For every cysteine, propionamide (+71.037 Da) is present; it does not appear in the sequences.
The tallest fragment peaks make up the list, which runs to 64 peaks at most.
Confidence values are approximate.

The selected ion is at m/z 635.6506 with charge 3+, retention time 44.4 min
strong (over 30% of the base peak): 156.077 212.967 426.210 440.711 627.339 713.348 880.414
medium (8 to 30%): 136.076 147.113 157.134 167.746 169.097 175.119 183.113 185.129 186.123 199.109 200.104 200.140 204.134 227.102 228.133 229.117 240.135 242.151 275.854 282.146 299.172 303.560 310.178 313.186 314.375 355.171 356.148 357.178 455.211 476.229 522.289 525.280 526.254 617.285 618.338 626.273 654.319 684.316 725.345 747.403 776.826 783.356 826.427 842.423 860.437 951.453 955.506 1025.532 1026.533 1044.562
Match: TDKPAAELQAPEEVAQAH (99%)
Modified residues: none; Molecular formula: C81H129N23O30; Mass error: +1.3 ppm; Bonds covered: 10 of 17; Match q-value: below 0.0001; Protein match: Pyridoxal phosphate homeostasis protein (PLPBP, Q3T0G5); Protein's organism: Bos taurus; Neutral mass: 1903.930 Da; Order taken from the database: T1-E7, Q16-A17
Explained peaks:
156.08 y1
169.10 internal PA
199.11 internal PE-CO
200.10 internal QA
227.10 internal PE
229.12 internal EV
240.14 internal PAA
242.15 internal LQ
299.17 internal VAQ
313.19 internal LQA
355.17 y3
356.15 internal PEE
357.18 b7++
426.21 y4
440.71 y8++
455.21 internal PEEV
476.23 y9++
525.28 y5
526.25 internal PEEVA
654.32 y6
713.35 b7
783.36 y7
826.43 b8
880.41 y8
951.45 y9
1025.53 b10
1026.53 b10 M+1

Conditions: The sample was sourced from Bos taurus. Recorded for this sample: strain: German Holstein; material: kidney cortex and medulla; medium: total mixed ration, 15% crude protein. Peptides were generated by digestion with trypsin. Acquired on Q Exactive HF.